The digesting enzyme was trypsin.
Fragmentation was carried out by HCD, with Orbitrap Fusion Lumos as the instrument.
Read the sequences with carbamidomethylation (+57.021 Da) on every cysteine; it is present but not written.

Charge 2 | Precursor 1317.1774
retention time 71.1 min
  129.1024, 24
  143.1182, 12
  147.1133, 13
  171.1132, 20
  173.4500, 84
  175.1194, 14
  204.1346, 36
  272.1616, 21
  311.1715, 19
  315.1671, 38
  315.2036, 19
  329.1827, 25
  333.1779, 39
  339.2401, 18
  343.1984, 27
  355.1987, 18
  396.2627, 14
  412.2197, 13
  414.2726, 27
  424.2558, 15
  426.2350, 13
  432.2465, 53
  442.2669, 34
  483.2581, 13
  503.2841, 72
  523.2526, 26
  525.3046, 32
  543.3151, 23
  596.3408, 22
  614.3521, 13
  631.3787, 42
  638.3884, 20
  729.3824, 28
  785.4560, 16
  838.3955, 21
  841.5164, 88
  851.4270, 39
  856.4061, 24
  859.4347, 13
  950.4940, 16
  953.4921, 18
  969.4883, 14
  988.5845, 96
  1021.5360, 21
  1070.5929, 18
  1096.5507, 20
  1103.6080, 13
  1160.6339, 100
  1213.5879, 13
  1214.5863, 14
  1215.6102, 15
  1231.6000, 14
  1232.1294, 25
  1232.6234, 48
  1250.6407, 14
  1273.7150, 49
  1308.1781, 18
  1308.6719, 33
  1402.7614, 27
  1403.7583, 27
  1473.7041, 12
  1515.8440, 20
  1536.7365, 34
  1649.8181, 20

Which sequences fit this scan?
VATGLTADCTQLEIGDFPLKAVEGK
Estimated probability: 99%

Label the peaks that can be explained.
147.1133 y_1 +K, 204.1346 y_2 +G, 333.1779 y_3 +E, 432.2465 y_4 +V, 503.2841 y_5 +A, 631.3787 y_6 +K, 841.5164 y_8 +PL, 988.5845 y_9 +F, 1103.6080 y_10 +D, 1160.6339 y_11 +G, 1273.7150 y_12 +I, 1402.7614 y_13 +E, 1515.8440 y_14 +L, 1096.5507 y_20(2+), 1232.1294 y_23(2+) +TGL, 171.1132 b_2 +VA, 272.1616 b_3 +T, 329.1827 b_4 +G, 442.2669 b_5 +L, 543.3151 b_6 +T, 614.3521 b_7 +A, 729.3824 b_8 +D, 1231.6000 b_12, 1215.6102 b_23(2+), 129.1024 y_1-H2O, 315.1671 y_3-H2O, 311.1715 b_4-H2O, 424.2558 b_5-H2O, 525.3046 b_6-H2O, 596.3408 b_7-H2O, 1213.5879 b_12-H2O, 143.1182 a_2, 414.2726 a_5, 1308.1781 precursor-H2O(2+), 1308.6719 precursor-NH3(2+), 339.2401 int PLK, 343.1984 int TQL, 638.3884 int PLKAVE, 1214.5863 b_12-H2O isotope, 1232.6234 y_23(2+) isotope, 1403.7583 y_13 isotope

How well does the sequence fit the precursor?
The calculated m/z comes out at 1317.1782, for an error of -0.6 ppm.

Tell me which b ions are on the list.
b2, b3, b4, b5, b6, b7, b8, b12 and b23.

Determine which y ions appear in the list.
y1, y2, y3, y4, y5, y6, y8, y9, y10, y11, y12, y13, y14, y20 and y23.

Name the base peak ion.
The annotation at m/z 1160.6339 is y_11, which stands for the last 11 residues (GDFPLKAVEGK), charge 1+.